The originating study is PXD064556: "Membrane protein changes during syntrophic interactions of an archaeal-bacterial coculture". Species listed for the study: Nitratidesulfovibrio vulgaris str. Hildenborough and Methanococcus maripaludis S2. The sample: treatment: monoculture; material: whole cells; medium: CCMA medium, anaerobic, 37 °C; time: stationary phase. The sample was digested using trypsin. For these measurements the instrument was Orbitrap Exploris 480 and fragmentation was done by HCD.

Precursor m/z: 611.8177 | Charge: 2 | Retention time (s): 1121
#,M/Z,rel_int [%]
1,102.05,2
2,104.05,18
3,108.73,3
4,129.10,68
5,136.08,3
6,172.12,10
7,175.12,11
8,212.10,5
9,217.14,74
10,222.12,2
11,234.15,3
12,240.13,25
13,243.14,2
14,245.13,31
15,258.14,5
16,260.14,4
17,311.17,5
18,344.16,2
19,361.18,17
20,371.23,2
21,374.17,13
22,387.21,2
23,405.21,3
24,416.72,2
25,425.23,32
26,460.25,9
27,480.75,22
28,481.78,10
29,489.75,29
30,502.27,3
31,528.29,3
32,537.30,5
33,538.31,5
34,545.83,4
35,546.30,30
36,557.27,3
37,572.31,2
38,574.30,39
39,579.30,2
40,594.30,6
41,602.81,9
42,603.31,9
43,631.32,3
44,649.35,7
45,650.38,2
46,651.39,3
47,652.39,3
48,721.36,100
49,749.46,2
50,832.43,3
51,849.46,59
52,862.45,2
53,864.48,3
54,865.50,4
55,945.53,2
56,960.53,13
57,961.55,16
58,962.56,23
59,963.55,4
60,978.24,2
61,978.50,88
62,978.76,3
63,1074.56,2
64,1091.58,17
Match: MLEKFNVGER
Posterior probability: 0.99
PTMs: none | Monoisotopic mass: 1221.6176 Da | Precursor error: +2.7 ppm | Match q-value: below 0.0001 | Source protein: Adenylosuccinate synthetase (purA, Q6LXC0) | Measured neutral mass: 1221.621 Da
Fragment matches:
mz,ion
102.05,imm. E
104.05,imm. M
175.12,y1
217.14,a2
240.13,internal-EK-H2O
243.14,internal-LE
245.13,b2
258.14,internal-EK
344.16,y3-NH3
361.18,y3
371.23,internal-LEK
374.17,b3
387.21,internal-EKF-H2O
405.21,internal-EKF
416.72,y7-NH3(2+)
425.23,y7(2+)
460.25,y4
480.75,y8-H2O(2+)
489.75,y8(2+)
502.27,b4
546.30,y9(2+)
557.27,y5-NH3
574.30,y5
602.81,parent-H2O(2+)
603.31,parent-NH3(2+)
631.32,b5-H2O
649.35,b5
721.36,y6
832.43,y7-NH3
849.46,y7
862.45,b7
978.50,y8
1074.56,y9-NH3
1091.58,y9